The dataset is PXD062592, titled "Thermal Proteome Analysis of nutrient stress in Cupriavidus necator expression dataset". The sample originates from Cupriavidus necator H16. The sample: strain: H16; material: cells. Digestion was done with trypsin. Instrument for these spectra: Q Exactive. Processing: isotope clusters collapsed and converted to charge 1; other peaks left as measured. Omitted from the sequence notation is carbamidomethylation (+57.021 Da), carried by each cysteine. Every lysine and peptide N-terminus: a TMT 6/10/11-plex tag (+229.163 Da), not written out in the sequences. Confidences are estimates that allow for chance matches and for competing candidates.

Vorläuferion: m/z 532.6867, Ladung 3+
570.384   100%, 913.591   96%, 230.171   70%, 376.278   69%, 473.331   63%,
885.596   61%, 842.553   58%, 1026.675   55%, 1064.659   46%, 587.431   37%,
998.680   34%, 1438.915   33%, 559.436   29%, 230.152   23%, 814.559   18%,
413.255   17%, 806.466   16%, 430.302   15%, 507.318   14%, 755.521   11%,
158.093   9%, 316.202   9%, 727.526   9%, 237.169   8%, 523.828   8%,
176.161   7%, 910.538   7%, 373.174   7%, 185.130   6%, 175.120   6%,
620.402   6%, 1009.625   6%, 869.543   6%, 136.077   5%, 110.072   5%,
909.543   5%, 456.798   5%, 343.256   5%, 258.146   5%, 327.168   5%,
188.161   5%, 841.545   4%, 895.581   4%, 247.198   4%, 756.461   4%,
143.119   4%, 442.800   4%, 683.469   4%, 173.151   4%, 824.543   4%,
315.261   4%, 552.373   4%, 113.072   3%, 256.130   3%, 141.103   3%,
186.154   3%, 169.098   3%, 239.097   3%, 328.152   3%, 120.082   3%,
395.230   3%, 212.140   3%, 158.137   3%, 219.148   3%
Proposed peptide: KPASALPPK
Match confidence: 99%
Modifications: only the fixed ones
Chemical formula: C66[13C]12H133N14[15N]3O17
Calculated monoisotopic mass: 1595.0379 Da
Backbone bonds with an ion: 7 of 8
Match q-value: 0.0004
Protein match: H-NS histone family protein (H16_B2256, Q0JYY6)
Species: Cupriavidus necator
Observed mass: 1595.038 Da
Residues the ladder does not order: P2-A3
Marked peaks:
y1	376.278
y2	473.331
y2++	237.169
y3	570.384
y4	683.469
y6	841.545
y8	1009.625
b1	587.431
b3	755.521
b4	842.553
b5	913.591
b6	1026.675
y3-H2O	552.373
b4-H2O	824.543
b5-H2O	895.581
a1	559.436
a3	727.526
a4	814.559
a5	885.596
a6	998.680
int(PA-CO)	141.103
int(PA)	169.098
int(AL)	185.130
int(PAS)	256.130
int(PASA)	327.168
intact tag	230.171